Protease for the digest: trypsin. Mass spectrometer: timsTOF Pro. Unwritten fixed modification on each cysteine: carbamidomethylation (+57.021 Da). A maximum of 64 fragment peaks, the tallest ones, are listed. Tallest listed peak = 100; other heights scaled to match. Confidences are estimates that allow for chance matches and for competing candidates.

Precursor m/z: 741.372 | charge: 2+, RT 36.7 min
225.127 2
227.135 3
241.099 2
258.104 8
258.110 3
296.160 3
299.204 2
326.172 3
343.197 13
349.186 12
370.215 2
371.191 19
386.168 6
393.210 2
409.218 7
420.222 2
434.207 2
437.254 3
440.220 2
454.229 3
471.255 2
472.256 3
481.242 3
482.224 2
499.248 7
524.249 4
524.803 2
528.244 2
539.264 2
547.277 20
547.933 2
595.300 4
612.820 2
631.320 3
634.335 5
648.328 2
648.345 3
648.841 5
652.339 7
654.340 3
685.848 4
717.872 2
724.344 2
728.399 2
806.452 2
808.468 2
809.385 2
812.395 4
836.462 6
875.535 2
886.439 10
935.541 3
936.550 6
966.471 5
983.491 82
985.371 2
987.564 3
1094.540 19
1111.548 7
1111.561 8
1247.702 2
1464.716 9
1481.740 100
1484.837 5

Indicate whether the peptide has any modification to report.
No, nothing to report.

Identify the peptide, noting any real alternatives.
GEALQPSFKDYAR
Match confidence: 99%
Alternative assignments: none

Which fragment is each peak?
b3 at 258.11, a4 at 343.20, b4 at 371.19, y3 at 409.22, a5 at 471.26, b5-H2O at 481.24, b5-NH3 at 482.22, b5 at 499.25, y4 at 524.25, y9-H2O 2+ at 547.28, y10 2+ at 612.82, y5-H2O at 634.34, y11 2+ at 648.35, y5 at 652.34, b8-H2O at 812.40, y7 at 886.44, y8-NH3 at 966.47, y8 at 983.49, y9 at 1111.55, parent at 1481.74

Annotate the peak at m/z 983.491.
What appears at m/z 983.491 is y8, namely the last 8 residues (PSFKDYAR), charge 1+.

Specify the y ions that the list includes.
y3, y4, y5, y7, y8, y9, y10 and y11.

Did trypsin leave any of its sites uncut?
1 missed: after K9.